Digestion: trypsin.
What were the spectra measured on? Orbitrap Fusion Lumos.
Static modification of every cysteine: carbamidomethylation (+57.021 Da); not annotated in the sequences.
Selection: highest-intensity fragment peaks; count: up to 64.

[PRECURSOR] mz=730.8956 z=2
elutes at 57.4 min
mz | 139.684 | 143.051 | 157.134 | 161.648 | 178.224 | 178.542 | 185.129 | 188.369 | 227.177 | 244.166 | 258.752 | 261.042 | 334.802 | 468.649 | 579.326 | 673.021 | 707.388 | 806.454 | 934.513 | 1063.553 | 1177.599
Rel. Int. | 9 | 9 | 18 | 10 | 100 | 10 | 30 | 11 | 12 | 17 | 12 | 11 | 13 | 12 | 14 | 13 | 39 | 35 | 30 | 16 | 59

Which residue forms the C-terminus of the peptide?
That is arginine (R).

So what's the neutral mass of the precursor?
Taking the proton mass 1.00728 off the m/z and then multiplying by 2 gives 1459.777 Da.

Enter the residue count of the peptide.
Number of residues: 13.

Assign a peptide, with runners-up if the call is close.
#1 ALVNEQVQSFGLR (99%)

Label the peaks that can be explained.
579.326  y5+
707.388  y6+
806.454  y7+
934.513  y8+
1063.553  y9+
1177.599  y10+
185.129  b2+
157.134  a2+